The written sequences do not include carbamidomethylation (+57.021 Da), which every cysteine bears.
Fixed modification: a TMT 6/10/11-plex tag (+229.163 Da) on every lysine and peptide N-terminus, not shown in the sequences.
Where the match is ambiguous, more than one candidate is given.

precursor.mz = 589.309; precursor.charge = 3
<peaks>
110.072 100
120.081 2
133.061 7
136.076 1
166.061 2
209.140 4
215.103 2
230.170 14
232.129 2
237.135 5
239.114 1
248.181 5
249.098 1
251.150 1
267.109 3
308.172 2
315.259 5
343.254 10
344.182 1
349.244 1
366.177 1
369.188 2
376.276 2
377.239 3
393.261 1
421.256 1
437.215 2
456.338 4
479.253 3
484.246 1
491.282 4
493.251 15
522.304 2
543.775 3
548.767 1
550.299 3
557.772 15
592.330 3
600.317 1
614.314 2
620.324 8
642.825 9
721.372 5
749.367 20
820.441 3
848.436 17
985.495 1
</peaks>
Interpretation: FNEEVHELGLHVN
Confidence: 0.99
Elemental formula: C76[13C]4H121N20[15N]O24; Monoisotopic mass: 1764.8998 Da; Intensity explained: 86%; Organism: Plasmodium falciparum; Peptide ends: one end was not made by the enzyme
Peak annotations: 133.061 = y1, 232.129 = y2, 369.188 = y3, 377.239 = b1, 491.282 = b2, 620.324 = b3, 749.367 = b4, 848.436 = b5, 985.495 = b6, 493.251 = b6 2+, 557.772 = b7 2+, 614.314 = b8 2+, 642.825 = b9 2+, 215.103 = y2-NH3, 484.246 = b6-H2O 2+, 548.767 = b7-H2O 2+, 349.244 = a1, 592.330 = a3, 721.372 = a4, 820.441 = a5, 209.140 = internal VH-CO, 237.135 = internal VH, 239.114 = internal HE-CO, 249.098 = internal HE-H2O, 251.150 = internal LH, 267.109 = internal HE, 308.172 = internal GLH, 366.177 = internal EVH, 421.256 = internal LGLH, 437.215 = internal HELG, 110.072 = imm. H, 120.081 = imm. F, 230.170 = cleaved tag

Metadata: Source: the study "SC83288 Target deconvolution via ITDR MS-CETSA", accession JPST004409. The sample derives from Plasmodium falciparum. Conditions of this sample: run type: fraction series; material: live cells; treatment: SC83288 dose series and vehicle (DMSO); thermal challenge temperature: 37 °C; TMT channels: 10-point SC83288 concentration range and DMSO; fraction: 8. Digest: trypsin. The measurements used Q Exactive as the mass spectrometer and HCD for fragmentation.